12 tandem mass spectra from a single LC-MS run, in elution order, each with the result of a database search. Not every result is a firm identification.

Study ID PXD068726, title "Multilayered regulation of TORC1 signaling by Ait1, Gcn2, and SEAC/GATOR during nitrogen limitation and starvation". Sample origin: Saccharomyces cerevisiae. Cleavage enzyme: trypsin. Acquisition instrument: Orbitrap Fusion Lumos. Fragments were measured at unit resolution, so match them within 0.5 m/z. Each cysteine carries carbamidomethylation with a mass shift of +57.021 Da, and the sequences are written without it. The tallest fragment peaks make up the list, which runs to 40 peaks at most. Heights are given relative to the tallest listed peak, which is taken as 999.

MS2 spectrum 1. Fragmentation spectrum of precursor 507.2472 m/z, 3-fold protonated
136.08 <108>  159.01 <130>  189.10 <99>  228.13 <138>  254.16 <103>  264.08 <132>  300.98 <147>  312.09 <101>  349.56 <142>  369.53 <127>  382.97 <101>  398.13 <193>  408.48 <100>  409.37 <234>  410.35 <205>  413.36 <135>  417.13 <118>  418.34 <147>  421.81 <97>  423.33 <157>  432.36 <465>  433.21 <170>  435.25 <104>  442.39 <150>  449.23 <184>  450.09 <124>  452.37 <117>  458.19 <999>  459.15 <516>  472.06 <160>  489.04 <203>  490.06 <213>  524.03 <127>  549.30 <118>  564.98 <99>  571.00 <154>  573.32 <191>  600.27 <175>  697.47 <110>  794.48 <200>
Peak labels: 159.01 b2 | 398.13 y7 2+ | 432.36 y8-H3PO4 2+ | 472.06 b5 | 573.32 y10 2+ | 600.27 y5 | 697.47 y6 | 794.48 y7
Call: ASSEPSS(+79.97)PPPISRK [medium]

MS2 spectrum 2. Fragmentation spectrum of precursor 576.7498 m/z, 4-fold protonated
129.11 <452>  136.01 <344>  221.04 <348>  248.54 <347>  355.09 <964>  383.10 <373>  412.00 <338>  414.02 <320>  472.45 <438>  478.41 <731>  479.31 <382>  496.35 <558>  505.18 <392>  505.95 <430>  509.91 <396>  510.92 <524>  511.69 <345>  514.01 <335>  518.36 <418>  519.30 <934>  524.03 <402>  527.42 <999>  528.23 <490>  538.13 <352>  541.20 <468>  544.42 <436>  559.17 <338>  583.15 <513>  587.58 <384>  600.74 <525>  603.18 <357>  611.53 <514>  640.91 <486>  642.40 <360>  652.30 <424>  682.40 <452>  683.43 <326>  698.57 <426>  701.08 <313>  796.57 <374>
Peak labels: 129.11 a1 | 136.01 Imm-Y | 383.10 y3 | 496.35 y4 | 611.53 y5 | 682.40 y6 | 698.57 b11 2+ | 796.57 y7
Call: RTSS(+79.97)TSS(+79.97)HYNNINADLHAR [very low]; RTS(+79.97)STSS(+79.97)HYNNINADLHAR [very low]; RTS(+79.97)STSSHY(+79.97)NNINADLHAR [very low]; RTSS(+79.97)TSSHY(+79.97)NNINADLHAR [very low]
The doubt is over which residue is modified.

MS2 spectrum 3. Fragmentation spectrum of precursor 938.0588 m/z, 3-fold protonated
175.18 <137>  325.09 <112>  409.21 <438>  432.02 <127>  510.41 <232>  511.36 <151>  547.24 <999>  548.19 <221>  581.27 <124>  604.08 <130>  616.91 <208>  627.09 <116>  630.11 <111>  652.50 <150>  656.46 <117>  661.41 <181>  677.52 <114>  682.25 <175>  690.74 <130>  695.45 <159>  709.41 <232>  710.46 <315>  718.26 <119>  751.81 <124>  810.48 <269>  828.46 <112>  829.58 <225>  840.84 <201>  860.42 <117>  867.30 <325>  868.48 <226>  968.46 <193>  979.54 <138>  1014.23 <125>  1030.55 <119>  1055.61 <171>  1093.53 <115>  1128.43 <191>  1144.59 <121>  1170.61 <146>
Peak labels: 175.18 y1 | 409.21 y3 | 510.41 y4 | 547.24 b4 | 548.19 b4 13C | 581.27 y5 | 652.50 y6 | 709.41 y7 | 810.48 y8 | 828.46 b7-H3PO4 | 867.30 y9 | 868.48 y9 13C | 968.46 y10 | 1030.55 b9-H3PO4 | 1055.61 y11 | 1128.43 b9 | 1170.61 y12
Call: RFQDPS(+79.97)DSDLNDDGDSTGTGAATPHR [medium]; RFQDPSDS(+79.97)DLNDDGDSTGTGAATPHR [very low]
The doubt is over which residue is modified.

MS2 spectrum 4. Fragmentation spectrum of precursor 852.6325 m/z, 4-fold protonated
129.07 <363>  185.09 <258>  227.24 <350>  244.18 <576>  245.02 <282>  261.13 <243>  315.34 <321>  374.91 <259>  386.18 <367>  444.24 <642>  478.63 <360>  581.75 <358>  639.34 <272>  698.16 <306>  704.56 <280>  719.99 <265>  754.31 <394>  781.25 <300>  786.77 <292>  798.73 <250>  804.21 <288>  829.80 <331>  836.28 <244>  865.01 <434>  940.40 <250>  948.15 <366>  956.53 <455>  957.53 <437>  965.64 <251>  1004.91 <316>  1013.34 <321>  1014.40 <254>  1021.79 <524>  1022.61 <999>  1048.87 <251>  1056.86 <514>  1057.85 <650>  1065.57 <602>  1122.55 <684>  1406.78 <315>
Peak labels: 129.07 y1-H2O | 261.13 y2 | 386.18 b4 | 956.53 y8 | 1021.79 y18 2+ | 1065.57 y19 2+ | 1406.78 y12
Call: AADQADESS(+79.97)PLLSPSNSNHPSEHPQQDLNNK [low]; AADQADES(+79.97)SPLLSPSNSNHPSEHPQQDLNNK [very low]; AADQADESSPLLS(+79.97)PSNSNHPSEHPQQDLNNK [very low]
The doubt is over which residue is modified.

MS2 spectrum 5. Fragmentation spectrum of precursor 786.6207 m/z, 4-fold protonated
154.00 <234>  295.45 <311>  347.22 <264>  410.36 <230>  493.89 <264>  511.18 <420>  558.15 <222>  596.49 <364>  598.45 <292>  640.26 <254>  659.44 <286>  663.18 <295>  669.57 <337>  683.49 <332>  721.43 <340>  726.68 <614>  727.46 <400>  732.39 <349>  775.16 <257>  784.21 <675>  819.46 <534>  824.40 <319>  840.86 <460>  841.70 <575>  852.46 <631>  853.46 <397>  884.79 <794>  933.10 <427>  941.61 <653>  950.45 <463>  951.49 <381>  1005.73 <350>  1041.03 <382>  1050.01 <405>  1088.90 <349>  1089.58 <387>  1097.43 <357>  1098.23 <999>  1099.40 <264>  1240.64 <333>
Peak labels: 596.49 y10 2+ | 640.26 b12-H3PO4 2+ or y11 2+ | 663.18 y5 | 683.49 b13-H3PO4 2+ or y12 2+ | 721.43 b7-H3PO4 | 732.39 b13 2+ or y20 3+ | 775.16 y14-H2O 2+ | 784.21 y14 2+ | 819.46 y6 | 840.86 y15 2+ or b16-H3PO4 2+ | 852.46 b8-H3PO4 | 853.46 b8-H3PO4 13C | 884.79 y16 2+ or b17-H3PO4 2+ | 941.61 y17 2+ | 950.45 b8 | 1005.73 y18 2+ | 1240.64 b24-H3PO4 2+
Call: RS(+79.97)PSTPIMPSQNSNNSSSTSAIRPNNYR [low]; RSPST(+79.97)PIMPSQNSNNSSSTSAIRPNNYR [very low]; RSPS(+79.97)TPIMPSQNSNNSSSTSAIRPNNYR [very low]
The doubt is over which residue is modified.

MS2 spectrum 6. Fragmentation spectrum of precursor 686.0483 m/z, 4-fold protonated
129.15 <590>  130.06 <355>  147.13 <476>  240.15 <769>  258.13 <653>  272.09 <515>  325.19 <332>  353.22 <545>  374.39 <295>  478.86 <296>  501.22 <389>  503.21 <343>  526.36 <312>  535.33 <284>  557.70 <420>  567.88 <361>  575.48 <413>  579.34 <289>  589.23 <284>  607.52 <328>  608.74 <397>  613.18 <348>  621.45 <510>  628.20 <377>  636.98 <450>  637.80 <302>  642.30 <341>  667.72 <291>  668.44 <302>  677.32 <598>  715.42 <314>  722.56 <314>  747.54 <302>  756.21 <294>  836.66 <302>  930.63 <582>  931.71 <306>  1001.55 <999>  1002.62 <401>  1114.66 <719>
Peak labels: no ion series assigned
Call: unidentified

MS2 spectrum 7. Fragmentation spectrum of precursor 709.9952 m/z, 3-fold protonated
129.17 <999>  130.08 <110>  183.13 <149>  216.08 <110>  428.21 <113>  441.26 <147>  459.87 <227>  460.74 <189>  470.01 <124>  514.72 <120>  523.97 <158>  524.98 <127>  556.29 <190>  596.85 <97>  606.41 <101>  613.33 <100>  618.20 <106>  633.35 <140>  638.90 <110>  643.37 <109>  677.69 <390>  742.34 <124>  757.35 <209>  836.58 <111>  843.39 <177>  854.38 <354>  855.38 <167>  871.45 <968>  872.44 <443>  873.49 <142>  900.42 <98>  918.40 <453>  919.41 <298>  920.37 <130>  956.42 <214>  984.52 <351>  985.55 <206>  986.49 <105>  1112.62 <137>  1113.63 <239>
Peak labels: 129.17 y1-H2O | 216.08 y2-H3PO4 | 459.87 y8-H3PO4 2+ | 523.97 y9-H3PO4 2+ | 613.33 b5 | 677.69 precursor-H3PO4 3+ | 742.34 b6 | 843.39 a7 | 854.38 b7-NH3 | 855.38 b7-NH3 13C | 871.45 b7 | 918.40 y8-H3PO4 | 984.52 b8 | 985.55 b8 13C | 1112.62 b9
Call: DLRVEEEIKPLDDM(+15.99)DS(+79.97)K [high]

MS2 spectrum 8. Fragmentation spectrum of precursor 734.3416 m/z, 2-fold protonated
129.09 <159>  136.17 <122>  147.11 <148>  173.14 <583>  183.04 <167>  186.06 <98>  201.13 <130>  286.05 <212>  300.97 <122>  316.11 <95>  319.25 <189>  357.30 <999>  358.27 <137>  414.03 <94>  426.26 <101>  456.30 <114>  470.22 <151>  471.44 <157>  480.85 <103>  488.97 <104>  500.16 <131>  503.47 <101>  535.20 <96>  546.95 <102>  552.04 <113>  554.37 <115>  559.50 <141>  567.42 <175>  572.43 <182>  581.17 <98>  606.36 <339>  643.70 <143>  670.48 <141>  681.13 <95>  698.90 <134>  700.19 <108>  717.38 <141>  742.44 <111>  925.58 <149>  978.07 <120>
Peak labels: 129.09 y1-H2O | 147.11 y1 | 173.14 a2 | 183.04 b2-H2O | 201.13 b2 | 316.11 b3 | 357.30 y3 | 358.27 y3 13C | 470.22 y4 | 925.58 y8-H3PO4
Call: SLDES(+79.97)EEQIPLK [high]

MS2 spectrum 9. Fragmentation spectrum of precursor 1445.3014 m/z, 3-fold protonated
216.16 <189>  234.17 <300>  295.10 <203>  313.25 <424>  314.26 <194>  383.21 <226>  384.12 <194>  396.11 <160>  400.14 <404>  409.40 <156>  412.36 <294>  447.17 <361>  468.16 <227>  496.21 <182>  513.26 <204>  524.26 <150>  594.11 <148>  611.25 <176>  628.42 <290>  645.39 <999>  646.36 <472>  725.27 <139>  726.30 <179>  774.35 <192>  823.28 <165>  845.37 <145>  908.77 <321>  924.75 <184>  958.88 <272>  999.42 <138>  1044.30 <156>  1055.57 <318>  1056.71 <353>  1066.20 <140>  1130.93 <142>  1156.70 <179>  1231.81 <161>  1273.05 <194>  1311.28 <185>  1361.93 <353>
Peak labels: 216.16 y2-H2O | 234.17 y2 | 313.25 b3-H3PO4 | 383.21 a3 | 400.14 b4-H3PO4 | 447.17 y4 | 513.26 b5-H3PO4 | 594.11 b5-NH3 | 611.25 b5 | 628.42 y6-NH3 or b6-H3PO4 | 645.39 y6 | 646.36 y6 13C | 726.30 b6 | 774.35 y7 | 823.28 b7-H2O | 845.37 y8 | 908.77 y17 2+ | 1055.57 y10 | 1066.20 y20 2+ | 1130.93 y21 2+ | 1156.70 y11 | 1231.81 y23 2+
Call: S(+79.97)NESLDDNEEEDGVTGTTTEDVTGTSREETPLAEPTNVSK [medium]; SNES(+79.97)LDDNEEEDGVTGTTTEDVTGTSREETPLAEPTNVSK [very low]
The doubt is over which residue is modified.

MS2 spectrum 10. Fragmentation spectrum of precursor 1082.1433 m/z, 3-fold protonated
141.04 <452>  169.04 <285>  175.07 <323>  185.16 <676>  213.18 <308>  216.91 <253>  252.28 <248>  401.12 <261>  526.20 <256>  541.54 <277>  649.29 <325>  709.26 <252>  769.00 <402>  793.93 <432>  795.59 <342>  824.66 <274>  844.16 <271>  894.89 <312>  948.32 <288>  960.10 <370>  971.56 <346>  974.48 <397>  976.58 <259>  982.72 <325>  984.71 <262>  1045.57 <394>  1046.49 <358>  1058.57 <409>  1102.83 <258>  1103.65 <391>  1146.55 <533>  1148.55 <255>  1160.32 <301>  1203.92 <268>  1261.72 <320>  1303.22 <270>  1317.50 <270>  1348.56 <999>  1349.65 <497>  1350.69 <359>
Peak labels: no ion series assigned
Call: not identified

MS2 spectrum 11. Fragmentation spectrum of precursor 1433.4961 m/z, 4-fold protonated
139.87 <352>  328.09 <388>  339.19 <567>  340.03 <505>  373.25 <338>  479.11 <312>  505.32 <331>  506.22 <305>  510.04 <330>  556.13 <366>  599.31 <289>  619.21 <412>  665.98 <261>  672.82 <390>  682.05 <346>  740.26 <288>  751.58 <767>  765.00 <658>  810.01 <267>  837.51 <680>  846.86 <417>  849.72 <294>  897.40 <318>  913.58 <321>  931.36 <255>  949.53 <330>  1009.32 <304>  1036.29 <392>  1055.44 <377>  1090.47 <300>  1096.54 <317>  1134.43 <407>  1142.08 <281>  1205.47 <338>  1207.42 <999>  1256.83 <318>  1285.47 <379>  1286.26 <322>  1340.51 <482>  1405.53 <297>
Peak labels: no ion series assigned
Call: no confident match

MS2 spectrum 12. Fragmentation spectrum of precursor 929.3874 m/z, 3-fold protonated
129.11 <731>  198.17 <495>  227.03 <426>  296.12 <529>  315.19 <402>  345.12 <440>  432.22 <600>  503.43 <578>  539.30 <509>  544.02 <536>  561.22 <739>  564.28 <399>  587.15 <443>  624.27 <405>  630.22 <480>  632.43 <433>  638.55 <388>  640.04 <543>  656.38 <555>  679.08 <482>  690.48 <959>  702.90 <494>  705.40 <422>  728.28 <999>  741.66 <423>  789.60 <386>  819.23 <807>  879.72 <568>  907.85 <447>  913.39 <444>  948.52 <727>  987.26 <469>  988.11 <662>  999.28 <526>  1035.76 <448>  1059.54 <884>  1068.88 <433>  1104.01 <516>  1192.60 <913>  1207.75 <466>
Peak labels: 315.19 b6-H3PO4 2+ | 345.12 y3 | 432.22 y4 | 561.22 y5 | 690.48 y6 | 819.23 y7 | 948.52 y8 | 1192.60 y10
Call: QDS(+79.97)TSKLEDFFSEDEEEEESGLR [very low]; QDSTS(+79.97)KLEDFFSEDEEEEESGLR [very low]; QDSTSKLEDFFS(+79.97)EDEEEEESGLR [very low]; QDST(+79.97)SKLEDFFSEDEEEEESGLR [very low]
The doubt is over which residue is modified.